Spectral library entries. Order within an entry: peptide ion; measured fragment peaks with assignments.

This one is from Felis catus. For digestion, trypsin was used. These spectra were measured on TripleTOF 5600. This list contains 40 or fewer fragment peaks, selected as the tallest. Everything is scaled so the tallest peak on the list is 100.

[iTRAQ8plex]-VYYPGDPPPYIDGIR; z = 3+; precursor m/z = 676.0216
110.071 11
136.076 58 <immonium Y>
143.105 12
145.105 15
155.081 8 <int PG>
158.092 11 <y1-NH3>
162.091 12
175.118 37 <y1>
201.182 14
219.193 14
221.195 8
233.128 12 <int YP-CO>
261.125 15 <int YP>
270.108 38 <int PGD>
272.172 19
288.202 18 <y2>
291.133 13
305.211 20 <tag ion>
345.224 57 <y3>
376.283 11 <a1>
404.277 100 <b1>
451.319 12
460.248 9 <y4>
539.348 12 <a2>
567.340 59 <b2>
573.328 15 <y5>
701.406 29
702.389 11
730.405 31 <b3>
736.390 11 <y6>
736.415 9
833.427 25
833.461 49 <y7>
930.472 15
930.505 54 <y8>
930.534 14
999.481 10
999.506 12 <b6>
1027.507 9
1027.553 32 <y9>
ID confidence: 0.99